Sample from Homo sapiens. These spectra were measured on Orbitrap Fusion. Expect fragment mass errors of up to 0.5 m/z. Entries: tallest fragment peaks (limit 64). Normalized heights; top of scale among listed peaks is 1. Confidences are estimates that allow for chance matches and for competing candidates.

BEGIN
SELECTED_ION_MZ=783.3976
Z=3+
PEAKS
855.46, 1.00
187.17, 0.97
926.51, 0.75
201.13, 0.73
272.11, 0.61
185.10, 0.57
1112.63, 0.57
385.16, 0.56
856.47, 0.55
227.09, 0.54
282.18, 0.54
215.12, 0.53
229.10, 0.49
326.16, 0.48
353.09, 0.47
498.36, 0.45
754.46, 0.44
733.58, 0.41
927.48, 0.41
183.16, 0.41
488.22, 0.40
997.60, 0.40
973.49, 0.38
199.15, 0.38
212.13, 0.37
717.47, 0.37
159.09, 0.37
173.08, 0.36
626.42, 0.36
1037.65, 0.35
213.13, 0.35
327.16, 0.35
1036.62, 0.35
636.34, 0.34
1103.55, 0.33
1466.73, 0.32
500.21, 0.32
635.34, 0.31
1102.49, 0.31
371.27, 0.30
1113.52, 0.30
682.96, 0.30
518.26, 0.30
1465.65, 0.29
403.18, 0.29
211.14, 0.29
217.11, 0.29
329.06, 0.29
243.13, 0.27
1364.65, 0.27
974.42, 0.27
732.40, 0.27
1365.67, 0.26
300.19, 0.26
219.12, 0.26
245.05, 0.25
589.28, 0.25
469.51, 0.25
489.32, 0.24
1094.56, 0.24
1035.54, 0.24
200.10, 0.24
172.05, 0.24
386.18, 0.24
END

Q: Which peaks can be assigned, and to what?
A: y1 at 185.10, y2 at 272.11, y3 at 385.16, y4 at 498.36, y5 at 626.42, y6 at 754.46, y7 at 855.46, y8 at 926.51, y9 at 997.60, y10 at 1112.63, b2 at 229.10, b3 at 300.19, b4 at 371.27, b5 at 518.26, b6 at 589.28, b7 at 717.47, y10-H2O at 1094.56, b2-H2O at 211.14, b3-H2O at 282.18, b5-H2O at 500.21, b19-H2O++ at 973.49, a2 at 201.13, a15 at 1465.65, y7 13C at 856.47, y8 13C at 927.48, y10 13C at 1113.52

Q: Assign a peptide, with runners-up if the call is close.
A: EVAAFAQFGSDLDAATQQLLSR[Label:13C(6)15N(4)], probability 99%

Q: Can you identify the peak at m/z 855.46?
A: The peak at m/z 855.46 is assigned to y7, which represents the last 7 residues (TQQLLSR), charge 1+.

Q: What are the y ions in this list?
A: y1, y2, y3, y4, y5, y6, y7, y8, y9 and y10.

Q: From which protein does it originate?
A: ATP synthase F(1) complex subunit alpha, mitochondrial (ATP5F1A, P25705), residues 442 to 463.

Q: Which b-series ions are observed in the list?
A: b2, b3, b4, b5, b6 and b7.